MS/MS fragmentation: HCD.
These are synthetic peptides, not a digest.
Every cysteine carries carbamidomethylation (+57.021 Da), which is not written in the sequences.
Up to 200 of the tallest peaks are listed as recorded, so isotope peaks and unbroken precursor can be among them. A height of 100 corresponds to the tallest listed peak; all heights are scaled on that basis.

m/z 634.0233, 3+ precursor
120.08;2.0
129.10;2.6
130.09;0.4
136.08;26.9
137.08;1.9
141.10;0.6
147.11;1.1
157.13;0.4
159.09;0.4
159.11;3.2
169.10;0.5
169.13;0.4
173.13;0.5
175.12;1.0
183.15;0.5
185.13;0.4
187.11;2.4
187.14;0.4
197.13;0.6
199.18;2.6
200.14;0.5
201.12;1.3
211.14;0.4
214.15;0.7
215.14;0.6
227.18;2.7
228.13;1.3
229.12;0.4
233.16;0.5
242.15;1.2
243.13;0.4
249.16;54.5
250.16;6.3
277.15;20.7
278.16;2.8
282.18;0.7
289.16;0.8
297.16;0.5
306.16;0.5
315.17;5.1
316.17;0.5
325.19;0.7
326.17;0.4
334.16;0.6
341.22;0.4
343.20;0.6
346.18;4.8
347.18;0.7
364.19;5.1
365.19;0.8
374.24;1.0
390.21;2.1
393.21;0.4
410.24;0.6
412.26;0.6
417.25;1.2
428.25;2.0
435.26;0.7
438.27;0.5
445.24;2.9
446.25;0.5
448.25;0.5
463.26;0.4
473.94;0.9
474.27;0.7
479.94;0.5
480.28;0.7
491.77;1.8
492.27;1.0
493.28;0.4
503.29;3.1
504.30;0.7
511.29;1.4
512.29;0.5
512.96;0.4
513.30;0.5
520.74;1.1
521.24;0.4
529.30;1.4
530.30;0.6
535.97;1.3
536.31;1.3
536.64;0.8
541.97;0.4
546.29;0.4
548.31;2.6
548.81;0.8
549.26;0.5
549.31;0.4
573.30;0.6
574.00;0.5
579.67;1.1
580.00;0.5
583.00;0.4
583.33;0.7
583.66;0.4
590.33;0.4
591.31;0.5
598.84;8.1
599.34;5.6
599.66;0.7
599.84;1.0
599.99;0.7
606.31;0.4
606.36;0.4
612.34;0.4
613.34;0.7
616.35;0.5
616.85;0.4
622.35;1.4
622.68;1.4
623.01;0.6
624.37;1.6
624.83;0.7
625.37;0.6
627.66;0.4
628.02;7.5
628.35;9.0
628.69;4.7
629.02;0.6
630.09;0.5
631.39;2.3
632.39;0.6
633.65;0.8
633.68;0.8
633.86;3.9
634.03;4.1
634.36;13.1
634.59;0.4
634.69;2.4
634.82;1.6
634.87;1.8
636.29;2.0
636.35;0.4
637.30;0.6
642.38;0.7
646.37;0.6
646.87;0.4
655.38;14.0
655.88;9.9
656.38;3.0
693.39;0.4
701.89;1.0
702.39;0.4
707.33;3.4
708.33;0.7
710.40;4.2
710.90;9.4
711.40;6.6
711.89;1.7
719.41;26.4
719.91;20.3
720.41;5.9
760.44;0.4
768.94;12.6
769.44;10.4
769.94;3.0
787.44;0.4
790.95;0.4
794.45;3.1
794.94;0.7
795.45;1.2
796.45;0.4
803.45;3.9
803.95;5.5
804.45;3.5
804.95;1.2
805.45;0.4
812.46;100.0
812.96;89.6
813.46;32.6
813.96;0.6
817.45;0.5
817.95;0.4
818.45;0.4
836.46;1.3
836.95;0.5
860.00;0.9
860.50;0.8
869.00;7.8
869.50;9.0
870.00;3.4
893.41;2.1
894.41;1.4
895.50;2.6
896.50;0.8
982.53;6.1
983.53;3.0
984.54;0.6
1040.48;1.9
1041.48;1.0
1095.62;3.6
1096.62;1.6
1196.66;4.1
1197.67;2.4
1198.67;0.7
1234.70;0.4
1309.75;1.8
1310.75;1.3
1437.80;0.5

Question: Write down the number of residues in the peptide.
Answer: It has 16 residues.

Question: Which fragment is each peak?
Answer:
| m/z | ion |
|---|---|
| 136.08 | Imm-Y |
| 137.08 | Imm-Y M+1 |
| 159.11 | int(SV-CO) |
| 169.10 | int(SV-H2O) |
| 173.13 | int(LS-CO) |
| 175.12 | y1 |
| 187.11 | int(SV) |
| 187.14 | int(LT-CO) |
| 197.13 | int(LT-H2O) |
| 200.14 | int(VQ-CO) |
| 201.12 | int(LS) |
| 214.15 | int(QL-CO) |
| 215.14 | int(LT) |
| 228.13 | int(VQ) |
| 242.15 | int(QL) |
| 249.16 | a2 |
| 250.16 | a2 M+1 |
| 277.15 | b2 |
| 278.16 | b2 M+1 |
| 289.16 | y2 |
| 297.16 | int(SVQ-H2O) |
| 315.17 | int(SVQ) |
| 316.17 | int(SVQ) M+1 |
| 325.19 | int(QLT-H2O) |
| 341.22 | int(VQL) |
| 343.20 | int(QLT) |
| 346.18 | b3-H2O |
| 347.18 | b3-H2O M+1 |
| 364.19 | b3 |
| 365.19 | b3 M+1 |
| 390.21 | y3 |
| 393.21 | int(TYK) |
| 428.25 | int(LSVQ) |
| 435.26 | a4 |
| 445.24 | b4-H2O |
| 446.25 | b4-H2O M+1 |
| 448.25 | y7 2+ |
| 463.26 | b4 |
| 491.77 | y8 2+ |
| 492.27 | y8 2+ M+1 |
| 503.29 | y4 |
| 504.30 | y4 M+1 |
| 512.96 | y13 3+ |
| 513.30 | y13 3+ M+1 |
| 541.97 | y14 3+ |
| 548.31 | y9 2+ |
| 548.81 | y9 2+ M+1 |
| 549.31 | y9 2+ M+2 |
| 573.30 | b5-H2O |
| 579.67 | y15 3+ |
| 580.00 | y15 3+ M+1 |
| 591.31 | b5 |
| 598.84 | y10 2+ |
| 599.34 | y10 2+ M+1 |
| 599.84 | y10 2+ M+2 |
| 628.02 | parent-H2O 3+ |
| 628.35 | parent-H2O 3+ M+1 |
| 628.69 | parent-H2O 3+ M+2 |
| 629.02 | parent-H2O 3+ M+3 |
| 631.39 | y5 |
| 632.39 | y5 M+1 |
| 646.37 | y11-H2O 2+ |
| 646.87 | y11-H2O 2+ M+1 |
| 655.38 | y11 2+ |
| 655.88 | y11 2+ M+1 |
| 656.38 | y11 2+ M+2 |
| 710.40 | y12-H2O 2+ |
| 710.90 | y12-NH3 2+ |
| 711.40 | y12-NH3 2+ M+1 |
| 711.89 | y12-NH3 2+ M+2 |
| 719.41 | y12 2+ |
| 719.91 | y12 2+ M+1 |
| 720.41 | y12 2+ M+2 |
| 768.94 | y13 2+ |
| 769.44 | y13 2+ M+1 |
| 769.94 | y13 2+ M+2 |
| 787.44 | b7-H2O |
| 794.45 | y6 |
| 795.45 | y6 M+1 |
| 803.45 | y14-H2O 2+ |
| 803.95 | y14-NH3 2+ |
| 804.45 | y14-NH3 2+ M+1 |
| 804.95 | y14-NH3 2+ M+2 |
| 805.45 | y14-NH3 2+ M+3 |
| 812.46 | y14 2+ |
| 812.96 | y14 2+ M+1 |
| 813.46 | y14 2+ M+2 |
| 813.96 | y14 2+ M+3 |
| 860.00 | y15-H2O 2+ |
| 860.50 | y15-H2O 2+ M+1 |
| 869.00 | y15 2+ |
| 869.50 | y15 2+ M+1 |
| 870.00 | y15 2+ M+2 |
| 895.50 | y7 |
| 896.50 | y7 M+1 |
| 982.53 | y8 |
| 983.53 | y8 M+1 |
| 984.54 | y8 M+2 |
| 1095.62 | y9 |
| 1096.62 | y9 M+1 |
| 1196.66 | y10 |
| 1197.67 | y10 M+1 |
| 1198.67 | y10 M+2 |
| 1309.75 | y11 |
| 1310.75 | y11 M+1 |
| 1437.80 | y12 |

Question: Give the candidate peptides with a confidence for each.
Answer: YLSVQLTLSTYKLTNR
Confidence in the match: firm